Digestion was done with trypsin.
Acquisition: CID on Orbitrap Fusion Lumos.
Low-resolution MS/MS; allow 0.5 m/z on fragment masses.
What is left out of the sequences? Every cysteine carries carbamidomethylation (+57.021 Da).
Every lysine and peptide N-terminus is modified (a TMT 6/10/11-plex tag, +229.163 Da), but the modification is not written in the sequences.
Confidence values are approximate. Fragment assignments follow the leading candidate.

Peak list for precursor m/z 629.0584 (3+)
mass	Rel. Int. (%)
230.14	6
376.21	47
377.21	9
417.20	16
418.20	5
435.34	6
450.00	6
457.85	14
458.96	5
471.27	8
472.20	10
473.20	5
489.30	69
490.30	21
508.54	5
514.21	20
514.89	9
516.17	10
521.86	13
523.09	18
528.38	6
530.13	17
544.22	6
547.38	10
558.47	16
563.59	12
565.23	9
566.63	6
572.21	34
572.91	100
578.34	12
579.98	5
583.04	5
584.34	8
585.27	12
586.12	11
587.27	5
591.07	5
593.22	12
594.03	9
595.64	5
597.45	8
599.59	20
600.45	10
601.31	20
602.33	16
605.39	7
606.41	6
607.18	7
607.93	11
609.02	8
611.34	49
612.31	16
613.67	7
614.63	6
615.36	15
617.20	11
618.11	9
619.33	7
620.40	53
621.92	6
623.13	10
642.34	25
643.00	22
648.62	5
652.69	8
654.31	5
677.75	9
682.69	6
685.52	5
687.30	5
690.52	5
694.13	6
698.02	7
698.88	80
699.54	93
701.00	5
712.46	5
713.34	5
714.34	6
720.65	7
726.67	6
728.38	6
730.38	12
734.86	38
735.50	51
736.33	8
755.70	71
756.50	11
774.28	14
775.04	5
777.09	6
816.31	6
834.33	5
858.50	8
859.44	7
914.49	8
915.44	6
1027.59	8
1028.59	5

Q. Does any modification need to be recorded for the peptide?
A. None to report.

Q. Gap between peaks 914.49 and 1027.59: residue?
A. The peaks are 113.10 apart, matching leucine or isoleucine (L/I) with residue mass 113.08.

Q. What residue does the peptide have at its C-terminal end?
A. It is lysine (K).

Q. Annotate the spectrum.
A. 376.21 y1 +K; 489.30 y2 +L; 730.38 y4 +QL; 858.50 y5 +Q; 735.50 y11^2; 687.30 b4; 914.49 b6 +NL; 457.85 b6^2; 1027.59 b7 +L; 514.21 b7^2; 578.34 b8^2 +Q; 642.34 b9^2 +Q; 698.88 b10^2 +L; 755.70 b11^2 +L; 471.27 y2-H2O; 472.20 y2-NH3; 585.27 y3-NH3; 572.21 a3; 623.13 prec-H2O^3; 377.21 y1+i; 490.30 y2+i; 915.44 b6+i; 1028.59 b7+i

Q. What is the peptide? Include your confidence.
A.
  WALSNLLQQLLK: 99%

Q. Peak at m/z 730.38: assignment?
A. The ion y4 accounts for m/z 730.38: the last 4 residues (QLLK), charge 1+.